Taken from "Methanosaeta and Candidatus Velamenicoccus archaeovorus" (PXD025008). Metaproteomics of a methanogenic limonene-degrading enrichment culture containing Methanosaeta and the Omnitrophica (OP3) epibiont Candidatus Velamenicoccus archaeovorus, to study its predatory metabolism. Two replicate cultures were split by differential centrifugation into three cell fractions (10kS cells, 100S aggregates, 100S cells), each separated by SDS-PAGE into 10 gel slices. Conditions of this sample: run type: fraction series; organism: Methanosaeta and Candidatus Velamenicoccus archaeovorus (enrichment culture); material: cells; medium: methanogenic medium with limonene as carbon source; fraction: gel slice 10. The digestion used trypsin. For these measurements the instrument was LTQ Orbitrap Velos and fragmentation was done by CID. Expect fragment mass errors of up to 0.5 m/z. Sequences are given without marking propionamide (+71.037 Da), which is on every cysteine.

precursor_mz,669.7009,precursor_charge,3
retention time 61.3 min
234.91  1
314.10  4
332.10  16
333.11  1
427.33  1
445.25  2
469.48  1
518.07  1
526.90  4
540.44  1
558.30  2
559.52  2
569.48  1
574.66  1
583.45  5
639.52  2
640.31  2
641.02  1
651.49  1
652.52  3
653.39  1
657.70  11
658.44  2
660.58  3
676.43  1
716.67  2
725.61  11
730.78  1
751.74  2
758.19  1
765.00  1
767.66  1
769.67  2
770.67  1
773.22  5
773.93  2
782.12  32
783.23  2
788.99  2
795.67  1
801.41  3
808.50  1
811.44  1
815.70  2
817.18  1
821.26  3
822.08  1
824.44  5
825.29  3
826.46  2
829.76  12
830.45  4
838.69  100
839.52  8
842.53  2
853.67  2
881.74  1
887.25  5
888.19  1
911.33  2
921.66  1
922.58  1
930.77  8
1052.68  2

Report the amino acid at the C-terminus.
E, that is, glutamate.

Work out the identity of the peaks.
332.10 [y3 +PSE]; 445.25 [y4 +L]; 558.30 [y5 +L]; 657.70 [y6 +V]; 526.90 [b10++]; 583.45 [b11++ +I]; 725.61 [b14++ +NAV]; 782.12 [b15++ +L]; 838.69 [b16++ +L]; 887.25 [b17++ +P]; 930.77 [b18++ +S]; 824.44 [y8-H2O]; 773.22 [b15-H2O++]; 829.76 [b16-H2O++]; 825.29 [y8-H2O 13C]

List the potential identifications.
ITNRPGQDGIINAVLLPSE (99%)

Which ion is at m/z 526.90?
It is b10++ at m/z 526.90: the first 10 residues (ITNRPGQDGI), charge 2+.

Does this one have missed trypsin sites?
No site was missed.

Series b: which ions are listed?
b10, b11, b14, b15, b16, b17 and b18.